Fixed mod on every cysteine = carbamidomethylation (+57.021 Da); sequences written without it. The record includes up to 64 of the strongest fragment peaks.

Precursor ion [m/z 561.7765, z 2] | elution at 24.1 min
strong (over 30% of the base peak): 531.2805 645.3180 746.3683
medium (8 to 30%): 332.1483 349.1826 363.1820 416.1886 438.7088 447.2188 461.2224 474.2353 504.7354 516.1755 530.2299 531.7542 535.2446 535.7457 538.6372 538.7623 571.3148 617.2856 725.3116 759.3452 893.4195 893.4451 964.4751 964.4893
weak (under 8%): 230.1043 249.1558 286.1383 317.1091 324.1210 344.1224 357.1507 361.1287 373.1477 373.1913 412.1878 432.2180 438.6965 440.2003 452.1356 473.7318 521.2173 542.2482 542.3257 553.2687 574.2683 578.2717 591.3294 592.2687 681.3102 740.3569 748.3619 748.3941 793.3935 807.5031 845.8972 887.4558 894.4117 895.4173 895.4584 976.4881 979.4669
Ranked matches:
  SAAFTNPAESK (very high)
Formula: C48H75N13O18
Precursor mass error: +2.8 ppm
Bonds covered: 6 of 10
Source protein: Serine/threonine-protein kinase PknD (NEF87_002802, A0ABY6HSM2)
Organism: Candidatus Lokiarchaeum
Measured neutral mass: 1121.538 Da
Stretches of unproven order: S1-A2, P7-A8, E9-K11
Peak assignments:
363.1820: y3
438.7088: y8-NH3^2+
447.2188: y8^2+
473.7318: y9-H2O^2+
474.2353: y9-NH3^2+
531.2805: y5
553.2687: precursor-NH3^2+
574.2683: b6-H2O
592.2687: b6
645.3180: y6
746.3683: y7
893.4451: y8
964.4751: y9

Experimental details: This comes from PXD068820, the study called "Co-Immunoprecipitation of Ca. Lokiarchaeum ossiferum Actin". Sampled organism(s): Candidatus Lokiarchaeum ossiferum. Conditions of this sample: material: formaldehyde-crosslinked cell lysate; treatment: IgG beads (control); extract: immunoprecipitation, on-bead digest. Peptides were generated by digestion with trypsin. Instrument for these spectra: timsTOF HT.